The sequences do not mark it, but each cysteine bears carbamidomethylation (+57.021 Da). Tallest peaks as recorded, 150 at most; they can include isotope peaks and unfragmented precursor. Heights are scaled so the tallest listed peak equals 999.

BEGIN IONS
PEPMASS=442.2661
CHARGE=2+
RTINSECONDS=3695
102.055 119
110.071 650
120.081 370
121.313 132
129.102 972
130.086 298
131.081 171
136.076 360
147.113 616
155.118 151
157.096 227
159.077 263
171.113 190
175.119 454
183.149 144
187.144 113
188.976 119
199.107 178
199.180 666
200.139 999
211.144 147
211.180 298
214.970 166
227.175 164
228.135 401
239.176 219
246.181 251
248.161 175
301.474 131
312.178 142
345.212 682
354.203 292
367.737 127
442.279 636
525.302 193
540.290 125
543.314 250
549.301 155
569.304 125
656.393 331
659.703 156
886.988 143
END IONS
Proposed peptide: NIIPTPTK
Estimated confidence: fairly high, 90%
Mods: none
Elemental formula: C40H70N10O12
Mass error: +0.2 ppm
Cleavages seen: 5 of 7
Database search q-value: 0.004
Neutral mass: 882.518 Da
Interpreted peaks: 147.113 [y_1], 248.161 [y_2], 345.212 [y_3], 543.314 [y_5], 656.393 [y_6], 228.135 [b_2], 129.102 [y_1-H2O], 130.086 [y_1-NH3], 525.302 [y_5-H2O], 200.139 [a_2]

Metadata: Source organism: Sus scrofa domesticus. Protease used: trypsin. The mass spectrometer used was Q Exactive HF, with HCD as the fragmentation method.